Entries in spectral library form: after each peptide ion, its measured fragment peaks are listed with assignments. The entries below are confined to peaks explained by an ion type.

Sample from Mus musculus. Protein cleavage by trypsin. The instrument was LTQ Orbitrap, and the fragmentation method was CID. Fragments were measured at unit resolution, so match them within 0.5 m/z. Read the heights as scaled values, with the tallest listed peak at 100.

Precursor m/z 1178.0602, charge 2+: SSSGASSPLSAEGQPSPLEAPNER
515.30=17 <y4>
516.40=5 <y4 isotope>
586.45=29 <y5>
587.32=8 <y5 isotope>
715.41=8 <y6>
716.50=3 <y6 isotope>
756.35=4 <b9-H2O>
896.71=16 <y17++>
925.58=28 <y8>
926.58=12 <y8 isotope>
932.60=4 <b11>
940.02=3 <y18++>
1012.69=4 <y9>
1013.66=3 <y9 isotope>
1043.49=6 <b12-H2O>
1061.66=10 <b12>
1062.68=3 <b12 isotope>
1091.35=12 <y22++>
1109.61=100 <y10>
1110.60=52 <y10 isotope>
1220.63=4 <y11-NH3>
1228.50=20 <b14-H2O>
1237.59=5 <y11>
1238.65=3 <y11 isotope>
1246.58=27 <b14>
1247.65=17 <b14 isotope>
1294.66=29 <y12>
1295.65=22 <y12 isotope>
1406.76=4 <y13-NH3>
1412.60=3 <b16-H2O>
1413.45=3 <b16-H2O isotope>
1423.75=16 <y13>
1424.72=11 <y13 isotope>
1430.78=8 <b16>
1431.69=4 <b16 isotope>
1494.82=10 <y14>
1495.80=8 <y14 isotope>
1581.77=13 <y15>
1582.77=10 <y15 isotope>
1640.87=6 <b18>
1641.84=3 <b18 isotope>
1751.91=4 <b19-H2O>
1769.84=14 <b19>
1770.93=12 <b19 isotope>
1792.05=16 <y17>
1792.92=17 <y17 isotope>
1840.91=17 <b20>
1842.02=13 <b20 isotope>
1878.96=4 <y18>
Confidence in the match: firm, 99%

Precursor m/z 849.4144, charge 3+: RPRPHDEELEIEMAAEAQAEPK
380.49=20 <b6++>
410.40=4 <b3>
630.57=15 <b10++>
643.49=8 <y6>
751.53=18 <b12++>
817.27=17 <b13++>
826.44=11 <y8-NH3>
988.37=8 <b17++>
1069.24=8 <y19++>
1087.87=17 <b19++>
1138.29=23 <y20-H2O++>
1143.40=17 <b20-H2O++ or b20-NH3++>
1147.46=22 <y20++>
1152.40=100 <b20++>
1174.68=4 <y11>
1195.76=4 <y21++>
1287.74=7 <y12>
Confidence in the match: firm, 99%

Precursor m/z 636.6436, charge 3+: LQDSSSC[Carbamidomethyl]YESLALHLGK
242.25=3 <b2>
689.67=3 <y12++>
776.60=12 <y14++>
834.23=100 <y15++>
898.16=7 <y16++>
Confidence in the match: firm, 99%